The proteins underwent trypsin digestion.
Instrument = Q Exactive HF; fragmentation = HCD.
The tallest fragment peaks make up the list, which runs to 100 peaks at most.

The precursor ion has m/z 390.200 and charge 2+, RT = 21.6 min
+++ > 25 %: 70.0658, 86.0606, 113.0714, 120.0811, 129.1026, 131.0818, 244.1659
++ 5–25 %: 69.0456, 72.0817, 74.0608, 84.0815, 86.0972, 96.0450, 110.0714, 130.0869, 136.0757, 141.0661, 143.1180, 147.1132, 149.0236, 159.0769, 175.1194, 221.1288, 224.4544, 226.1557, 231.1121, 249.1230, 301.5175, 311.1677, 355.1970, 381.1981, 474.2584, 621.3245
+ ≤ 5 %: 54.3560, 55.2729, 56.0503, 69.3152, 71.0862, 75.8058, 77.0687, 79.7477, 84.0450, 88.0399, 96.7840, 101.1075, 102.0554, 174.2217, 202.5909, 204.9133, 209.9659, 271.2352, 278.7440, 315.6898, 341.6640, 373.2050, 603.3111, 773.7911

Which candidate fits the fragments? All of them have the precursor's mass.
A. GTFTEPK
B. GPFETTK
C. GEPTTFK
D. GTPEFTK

Answer A: GTFTEPK. Matched b and y ions per candidate: 7 for A, 1 for B, 1 for C and 4 for D.

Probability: 99%
What each peak is:
* 70.0658 = P immonium
* 74.0608 = T immonium
* 84.0450 = E-H2O immonium
* 84.0815 = K-NH3 immonium
* 101.1075 = K immonium
* 102.0554 = E immonium
* 120.0811 = F immonium
* 129.1026 = y_1-H2O
* 130.0869 = y_1-NH3
* 131.0818 = a_2
* 141.0661 = b_2-H2O
* 147.1132 = y_1
* 159.0769 = b_2
* 221.1288 = internal TF-CO
* 226.1557 = y_2-H2O
* 231.1121 = internal TF-H2O
* 244.1659 = y_2
* 249.1230 = internal TF
* 311.1677 = y_5++
* 355.1970 = y_3-H2O
* 373.2050 = y_3
* 381.1981 = prec-H2O++
* 474.2584 = y_4
* 603.3111 = y_5-H2O
* 621.3245 = y_5